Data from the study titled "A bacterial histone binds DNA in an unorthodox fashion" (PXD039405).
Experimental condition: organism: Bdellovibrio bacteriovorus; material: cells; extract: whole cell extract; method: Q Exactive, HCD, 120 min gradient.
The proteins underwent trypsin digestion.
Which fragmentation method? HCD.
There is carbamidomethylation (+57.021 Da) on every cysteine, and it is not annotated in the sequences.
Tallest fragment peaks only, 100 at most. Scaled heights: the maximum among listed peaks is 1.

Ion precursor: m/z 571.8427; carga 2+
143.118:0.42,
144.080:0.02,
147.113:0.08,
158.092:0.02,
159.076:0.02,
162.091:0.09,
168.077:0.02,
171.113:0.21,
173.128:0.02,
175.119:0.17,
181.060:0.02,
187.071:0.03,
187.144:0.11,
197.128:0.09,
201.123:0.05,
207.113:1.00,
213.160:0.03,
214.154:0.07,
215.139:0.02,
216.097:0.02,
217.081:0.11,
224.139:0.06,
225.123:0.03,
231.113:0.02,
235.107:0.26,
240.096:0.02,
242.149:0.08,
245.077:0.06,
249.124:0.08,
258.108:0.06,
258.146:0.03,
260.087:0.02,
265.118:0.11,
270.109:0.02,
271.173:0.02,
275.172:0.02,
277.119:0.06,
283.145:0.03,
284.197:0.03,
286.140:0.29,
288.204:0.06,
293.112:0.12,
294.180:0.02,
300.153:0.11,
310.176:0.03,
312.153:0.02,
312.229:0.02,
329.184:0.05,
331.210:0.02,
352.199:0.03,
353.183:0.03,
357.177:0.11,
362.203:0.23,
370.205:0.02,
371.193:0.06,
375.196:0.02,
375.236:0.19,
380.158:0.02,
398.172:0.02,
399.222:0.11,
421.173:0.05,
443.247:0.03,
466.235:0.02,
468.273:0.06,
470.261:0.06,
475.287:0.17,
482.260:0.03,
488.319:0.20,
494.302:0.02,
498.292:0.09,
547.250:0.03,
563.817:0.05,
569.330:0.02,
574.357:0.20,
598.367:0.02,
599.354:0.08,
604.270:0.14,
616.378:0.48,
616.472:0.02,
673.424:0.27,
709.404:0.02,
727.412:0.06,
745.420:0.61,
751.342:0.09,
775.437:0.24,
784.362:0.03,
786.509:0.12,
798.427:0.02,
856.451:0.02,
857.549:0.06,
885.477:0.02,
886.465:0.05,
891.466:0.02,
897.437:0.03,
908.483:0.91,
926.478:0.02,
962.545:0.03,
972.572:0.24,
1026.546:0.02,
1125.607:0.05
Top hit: AVDALVVLSQK (high)
PTMs: none
Chemical formula: C51H91N13O16
Calculated mass: 1141.6707 Da
Matched intensity: 29%
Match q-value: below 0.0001
Order not shown by the fragments: A1-V2
Peak annotations:
y1 147.113
y2 275.172
y3 362.203
y4 475.287
y5 574.357
y6 673.424
y7 786.509
y8 857.549
y9 972.572
b2 171.113
b3 286.140
b4 357.177
b5 470.261
b6 569.330
a2 143.118
a3 258.146
a4 329.184
internal ALV 284.197
internal DAL 300.153
internal LVV 312.229
internal VDAL 399.222
Apparently also in the isolation window: SFYEQLSLR [z=2] - y1 175.119, b2 235.107, y2 288.204, y3 375.236, b3 398.172, y4 488.319, y5 616.378, y6 745.420, y7 908.483